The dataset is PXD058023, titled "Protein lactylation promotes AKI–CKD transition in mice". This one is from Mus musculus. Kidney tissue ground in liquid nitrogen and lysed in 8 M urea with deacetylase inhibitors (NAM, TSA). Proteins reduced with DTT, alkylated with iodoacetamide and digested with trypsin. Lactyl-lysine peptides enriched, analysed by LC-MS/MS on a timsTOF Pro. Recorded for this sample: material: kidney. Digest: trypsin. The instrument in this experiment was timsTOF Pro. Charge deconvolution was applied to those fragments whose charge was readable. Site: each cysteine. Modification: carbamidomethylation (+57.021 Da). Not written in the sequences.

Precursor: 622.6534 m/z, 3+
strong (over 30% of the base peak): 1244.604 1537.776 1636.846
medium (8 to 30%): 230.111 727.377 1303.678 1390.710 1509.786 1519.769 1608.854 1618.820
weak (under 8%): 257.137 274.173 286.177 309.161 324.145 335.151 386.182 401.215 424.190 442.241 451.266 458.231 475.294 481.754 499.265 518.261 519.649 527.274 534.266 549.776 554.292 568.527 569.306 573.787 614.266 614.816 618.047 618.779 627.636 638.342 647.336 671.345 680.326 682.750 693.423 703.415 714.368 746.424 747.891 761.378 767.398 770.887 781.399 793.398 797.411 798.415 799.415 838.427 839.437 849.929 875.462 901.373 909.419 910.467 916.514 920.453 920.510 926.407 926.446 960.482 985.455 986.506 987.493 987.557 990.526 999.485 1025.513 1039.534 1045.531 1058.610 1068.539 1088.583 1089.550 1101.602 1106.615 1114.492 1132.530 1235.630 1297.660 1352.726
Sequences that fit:
1. HFTILDAPGHK(+86.04)SFVPN (0.90)
PTMs: hydroxyisobutyrylation on K11
Mass error: -4.7 ppm
Cleavages seen: 9 of 15
Precursor neutral mass: 1864.938 Da
Peptide ends: one end was not made by the enzyme
Fragment annotation:
230.111 y2
257.137 a2
386.182 b3
475.294 FTIL internal
499.265 b4
727.377 b6
798.415 b7
1068.539 y9
1089.550 b10
1303.678 b11
1390.710 b12
1509.786 a13
1519.769 b13-H2O
1537.776 b13
1608.854 a14
1636.846 b14